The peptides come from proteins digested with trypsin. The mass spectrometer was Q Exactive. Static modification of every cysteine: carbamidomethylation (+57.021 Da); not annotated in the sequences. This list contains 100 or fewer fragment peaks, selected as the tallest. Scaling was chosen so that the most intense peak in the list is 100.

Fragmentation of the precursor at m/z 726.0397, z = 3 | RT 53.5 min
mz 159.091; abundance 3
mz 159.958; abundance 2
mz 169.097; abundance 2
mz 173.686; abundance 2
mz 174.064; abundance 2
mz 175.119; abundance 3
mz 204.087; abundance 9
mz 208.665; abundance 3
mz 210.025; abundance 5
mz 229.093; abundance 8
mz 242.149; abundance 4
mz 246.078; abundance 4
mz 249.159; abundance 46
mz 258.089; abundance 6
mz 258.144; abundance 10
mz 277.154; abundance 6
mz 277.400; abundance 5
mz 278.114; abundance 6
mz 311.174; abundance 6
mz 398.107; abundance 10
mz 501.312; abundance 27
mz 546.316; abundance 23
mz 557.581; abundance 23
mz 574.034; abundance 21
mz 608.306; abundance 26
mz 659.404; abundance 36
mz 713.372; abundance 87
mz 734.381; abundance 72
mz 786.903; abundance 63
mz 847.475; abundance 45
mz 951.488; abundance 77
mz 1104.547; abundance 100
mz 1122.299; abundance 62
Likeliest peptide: IYNNVFDANHDTLLSALQK (confidence 90%)
Elemental formula: C97H150N26O31 | Share of listed intensity explained: 45% | Bond coverage: 6 of 18 | Neutral mass: 2175.097 Da | Order taken from the database: I1-Y2, N3-V5, D7-L13, S15-L17, Q18-K19
Interpreted peaks: 713.37 is y13(2+); 951.49 is b17(2+); 786.90 is y14(2+); 249.16 is a2; 659.40 is y6; 546.32 is y5; 258.14 is y2-NH3; 229.09 is int NN; 278.11 is int YN; 277.15 is b2; 242.15 is int LQ